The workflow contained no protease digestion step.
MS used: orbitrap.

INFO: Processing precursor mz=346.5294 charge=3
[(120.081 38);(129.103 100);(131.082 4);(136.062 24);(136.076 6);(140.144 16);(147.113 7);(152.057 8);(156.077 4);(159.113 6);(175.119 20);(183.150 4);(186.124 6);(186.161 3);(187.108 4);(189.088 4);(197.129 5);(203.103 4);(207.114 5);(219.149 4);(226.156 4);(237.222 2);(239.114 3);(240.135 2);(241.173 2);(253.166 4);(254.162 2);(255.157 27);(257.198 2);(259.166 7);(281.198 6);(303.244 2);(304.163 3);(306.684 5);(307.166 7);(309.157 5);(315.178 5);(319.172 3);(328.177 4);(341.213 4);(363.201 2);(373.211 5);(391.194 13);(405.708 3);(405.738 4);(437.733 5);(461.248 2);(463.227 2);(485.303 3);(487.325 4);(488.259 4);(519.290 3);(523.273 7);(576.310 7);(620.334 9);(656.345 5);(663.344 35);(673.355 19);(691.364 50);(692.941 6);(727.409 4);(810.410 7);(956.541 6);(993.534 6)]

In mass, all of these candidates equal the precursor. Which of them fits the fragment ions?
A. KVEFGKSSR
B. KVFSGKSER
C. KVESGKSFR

Candidate B, KVFSGKSER.

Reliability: almost certain
Peaks accounted for: 120.081 immonium F, 663.344 y_6+, 175.119 y_1+, 391.194 y_3+, 576.310 y_5+, 810.410 y_7+, 405.708 y_7++, 304.163 y_2+, 519.290 b_5+